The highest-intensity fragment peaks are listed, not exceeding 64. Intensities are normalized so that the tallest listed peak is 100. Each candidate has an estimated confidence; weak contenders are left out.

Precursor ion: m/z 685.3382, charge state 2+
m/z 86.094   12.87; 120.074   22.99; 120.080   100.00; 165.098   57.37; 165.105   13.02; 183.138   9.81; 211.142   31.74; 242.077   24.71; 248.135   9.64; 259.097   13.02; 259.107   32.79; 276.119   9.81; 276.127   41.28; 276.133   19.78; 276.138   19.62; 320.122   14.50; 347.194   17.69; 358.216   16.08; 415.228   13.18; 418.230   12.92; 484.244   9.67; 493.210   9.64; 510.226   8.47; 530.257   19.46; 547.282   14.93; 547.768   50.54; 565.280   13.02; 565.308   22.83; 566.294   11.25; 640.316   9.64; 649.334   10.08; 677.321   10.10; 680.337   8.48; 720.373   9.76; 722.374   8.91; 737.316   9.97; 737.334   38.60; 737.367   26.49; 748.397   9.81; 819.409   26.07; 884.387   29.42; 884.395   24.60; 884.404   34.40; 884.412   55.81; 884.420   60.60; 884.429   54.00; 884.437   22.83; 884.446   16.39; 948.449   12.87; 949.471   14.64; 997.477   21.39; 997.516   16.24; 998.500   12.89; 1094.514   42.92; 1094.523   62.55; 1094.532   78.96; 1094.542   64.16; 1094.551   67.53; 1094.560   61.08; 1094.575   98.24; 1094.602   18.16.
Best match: FQPLFGDFAAEK - 0.99
Elemental formula: C66H92N14O18
Theoretical neutral mass: 1368.6714 Da
Share of listed intensity explained: 31%
Measured neutral mass: 1368.662 Da
Fragment assignments:
immonium L/I 86.094
immonium F 120.080
a2 248.135
b2-NH3 259.107
b2 276.133
int(FGD) 320.122
y3 347.194
y4 418.230
y5-H2O 547.282
y5 565.308
y6 680.337
y7 737.334
y8 884.412
y9 997.516
b10 1094.532
y10 1094.551

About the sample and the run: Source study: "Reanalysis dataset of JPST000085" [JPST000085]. The sample was prepared from Homo sapiens. Deep single-shot proteome profiling of a human induced pluripotent stem cell line using a two-meter monolithic silica C18 capillary column without prefractionation. There are no experimental groups; runs appear to be repeated analyses of three samples. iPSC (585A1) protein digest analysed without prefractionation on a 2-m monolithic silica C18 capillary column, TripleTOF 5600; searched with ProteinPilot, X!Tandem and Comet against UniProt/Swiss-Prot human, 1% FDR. Sample details: strain: 585A1 induced pluripotent stem cell line; material: cells. Protease used: trypsin. Note that the instrument was TripleTOF 5600.